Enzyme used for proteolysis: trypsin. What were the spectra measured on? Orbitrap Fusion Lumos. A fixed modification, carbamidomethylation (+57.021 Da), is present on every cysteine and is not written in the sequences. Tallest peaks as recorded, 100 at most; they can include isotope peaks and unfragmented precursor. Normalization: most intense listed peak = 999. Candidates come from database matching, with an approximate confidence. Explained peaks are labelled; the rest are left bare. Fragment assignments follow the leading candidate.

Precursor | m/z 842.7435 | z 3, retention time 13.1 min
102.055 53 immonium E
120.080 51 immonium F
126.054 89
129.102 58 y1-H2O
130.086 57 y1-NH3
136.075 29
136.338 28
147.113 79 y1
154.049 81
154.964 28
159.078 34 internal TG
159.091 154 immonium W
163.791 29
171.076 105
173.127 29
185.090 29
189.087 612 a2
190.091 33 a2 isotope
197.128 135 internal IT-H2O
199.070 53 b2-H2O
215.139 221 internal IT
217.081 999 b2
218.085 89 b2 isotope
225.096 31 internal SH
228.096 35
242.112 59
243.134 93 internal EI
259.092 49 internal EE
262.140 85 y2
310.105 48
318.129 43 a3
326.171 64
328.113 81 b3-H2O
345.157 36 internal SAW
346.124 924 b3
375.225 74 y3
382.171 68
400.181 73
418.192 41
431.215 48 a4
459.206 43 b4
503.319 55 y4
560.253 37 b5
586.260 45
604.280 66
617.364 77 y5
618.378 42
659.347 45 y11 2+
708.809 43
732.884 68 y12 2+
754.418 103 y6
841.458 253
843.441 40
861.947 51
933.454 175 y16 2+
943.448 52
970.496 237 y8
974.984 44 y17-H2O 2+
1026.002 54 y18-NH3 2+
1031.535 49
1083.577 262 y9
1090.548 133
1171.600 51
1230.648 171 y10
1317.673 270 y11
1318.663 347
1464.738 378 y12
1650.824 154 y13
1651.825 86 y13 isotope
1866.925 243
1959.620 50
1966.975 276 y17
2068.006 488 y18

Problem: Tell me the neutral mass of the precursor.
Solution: Multiplying (m/z − 1.00728) by 3 gives a neutral mass of 2525.209 Da.

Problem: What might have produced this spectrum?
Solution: SEEITTGSAWFSFLESHNKLDK (confidence 0.99)

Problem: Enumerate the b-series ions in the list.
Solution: b2, b3, b4 and b5.

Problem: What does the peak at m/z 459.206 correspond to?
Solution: m/z 459.206, ion b4, the first 4 residues (SEEI), charge 1+.

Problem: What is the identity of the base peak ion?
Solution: The peak at m/z 217.081 is assigned to b2, which represents the first 2 residues (SE), charge 1+.

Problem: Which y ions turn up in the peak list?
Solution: y1, y2, y3, y4, y5, y6, y8, y9, y10, y11, y12, y13, y16, y17 and y18.